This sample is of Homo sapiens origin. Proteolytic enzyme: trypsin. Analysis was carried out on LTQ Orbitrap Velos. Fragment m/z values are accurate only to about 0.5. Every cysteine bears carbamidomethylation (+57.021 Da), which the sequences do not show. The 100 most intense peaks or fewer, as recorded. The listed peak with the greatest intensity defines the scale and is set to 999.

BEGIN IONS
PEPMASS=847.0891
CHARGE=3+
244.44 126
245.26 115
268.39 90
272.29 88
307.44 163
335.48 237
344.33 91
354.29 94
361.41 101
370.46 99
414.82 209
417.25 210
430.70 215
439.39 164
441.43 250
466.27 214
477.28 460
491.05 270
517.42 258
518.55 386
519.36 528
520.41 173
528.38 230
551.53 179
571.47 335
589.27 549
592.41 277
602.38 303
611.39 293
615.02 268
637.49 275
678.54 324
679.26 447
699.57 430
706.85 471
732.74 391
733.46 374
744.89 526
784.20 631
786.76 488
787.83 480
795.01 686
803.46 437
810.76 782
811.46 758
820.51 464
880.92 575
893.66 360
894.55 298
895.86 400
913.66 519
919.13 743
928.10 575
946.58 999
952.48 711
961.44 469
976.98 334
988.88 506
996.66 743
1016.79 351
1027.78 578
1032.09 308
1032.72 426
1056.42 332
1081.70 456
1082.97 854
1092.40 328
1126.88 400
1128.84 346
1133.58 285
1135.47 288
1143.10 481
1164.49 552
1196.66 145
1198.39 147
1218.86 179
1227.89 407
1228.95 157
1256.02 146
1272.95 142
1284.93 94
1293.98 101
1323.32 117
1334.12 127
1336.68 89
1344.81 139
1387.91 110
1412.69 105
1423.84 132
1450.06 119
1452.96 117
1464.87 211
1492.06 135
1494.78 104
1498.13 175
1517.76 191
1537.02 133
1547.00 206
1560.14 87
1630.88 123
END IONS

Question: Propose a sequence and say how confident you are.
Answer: DPYTATMIGFSKVTNYIFDSLR
Est. probability: 99%

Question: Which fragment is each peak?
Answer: y5 = 637.49 | y7 = 913.66 | y8 = 1027.78 | y9 = 1128.84 | y10 = 1227.89 | y11^2 = 678.54 | y15^2 = 880.92 | y17^2 = 996.66 | y18^2 = 1032.09 | y20^2 = 1164.49 | b4 = 477.28 | b8 = 893.66 | b13^2 = 706.85 | b16^2 = 895.86 | b20^2 = 1126.88 | y19^2 or b19^2 = 1082.97 | y10 M+1 = 1228.95

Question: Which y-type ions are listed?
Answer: y5, y7, y8, y9, y10, y11, y15, y17, y18 and y20.

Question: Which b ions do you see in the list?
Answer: b4, b8, b13, b16 and b20.

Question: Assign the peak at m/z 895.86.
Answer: The annotation at m/z 895.86 is b16^2, which stands for the first 16 residues (DPYTATMIGFSKVTNY), charge 2+.